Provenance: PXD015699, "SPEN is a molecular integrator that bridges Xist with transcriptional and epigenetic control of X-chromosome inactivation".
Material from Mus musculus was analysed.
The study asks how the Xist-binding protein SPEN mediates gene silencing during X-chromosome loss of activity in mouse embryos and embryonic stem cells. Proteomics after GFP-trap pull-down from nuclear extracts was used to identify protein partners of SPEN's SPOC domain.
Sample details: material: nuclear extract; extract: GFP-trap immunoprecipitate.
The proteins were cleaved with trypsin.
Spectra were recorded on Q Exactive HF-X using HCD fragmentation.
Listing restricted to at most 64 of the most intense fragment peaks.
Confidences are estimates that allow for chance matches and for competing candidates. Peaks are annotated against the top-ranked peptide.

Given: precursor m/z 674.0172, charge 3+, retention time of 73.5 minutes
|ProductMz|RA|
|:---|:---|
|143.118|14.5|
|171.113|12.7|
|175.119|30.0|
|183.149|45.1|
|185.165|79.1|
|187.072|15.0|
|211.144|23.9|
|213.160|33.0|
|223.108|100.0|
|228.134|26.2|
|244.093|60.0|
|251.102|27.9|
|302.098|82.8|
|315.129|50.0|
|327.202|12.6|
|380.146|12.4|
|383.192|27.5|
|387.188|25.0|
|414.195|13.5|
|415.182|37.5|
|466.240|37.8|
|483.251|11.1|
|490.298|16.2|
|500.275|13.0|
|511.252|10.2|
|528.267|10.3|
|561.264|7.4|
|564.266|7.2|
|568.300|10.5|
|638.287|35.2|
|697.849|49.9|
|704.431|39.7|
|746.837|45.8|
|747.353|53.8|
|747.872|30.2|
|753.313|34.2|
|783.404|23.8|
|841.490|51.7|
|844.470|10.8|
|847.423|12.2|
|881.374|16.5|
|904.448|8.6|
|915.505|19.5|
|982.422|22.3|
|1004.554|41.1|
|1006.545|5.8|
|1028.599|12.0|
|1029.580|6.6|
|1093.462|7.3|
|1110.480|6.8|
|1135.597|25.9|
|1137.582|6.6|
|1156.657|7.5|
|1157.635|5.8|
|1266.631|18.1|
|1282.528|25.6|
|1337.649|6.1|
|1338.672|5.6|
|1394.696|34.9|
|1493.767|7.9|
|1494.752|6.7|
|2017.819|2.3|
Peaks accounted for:
- y1, 175.12
- a2, 185.17
- b2, 213.16
- AVG internal, 228.13
- NEA internal, 315.13
- b3, 327.20
- NEAV internal, 414.20
- y4, 490.30
- y9²⁺, 568.30
- y12²⁺, 697.85
- y6, 704.43
- y7, 841.49
- y15²⁺, 847.42
- y16²⁺, 904.45
- y8, 1004.55
- y9, 1135.60
- y10, 1266.63
- y12, 1394.70
- y13, 1493.77
Plausible peptides: {"VLNEAVGAMMYHTITLTR": "secure"}
Mods: none; Calculated monoisotopic mass: 2019.0282 Da; Precursor error: +0.8 ppm; Intensity explained: 36%; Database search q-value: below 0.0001; Protein's organism: Mus musculus; Order not fixed by the main ion series: V1-L2, E4-A5, G7-A8, T13-I14, T15-T17
Probably co-isolated: ADDLLPLGDQTQDGDFGSR (3+), giving b2 187.07, b3 302.10, b4 415.18, y4 466.24, b5 528.27, y6 638.29, y7 753.31, y8 881.37, y9 982.42, y10 1110.48, y12 1282.53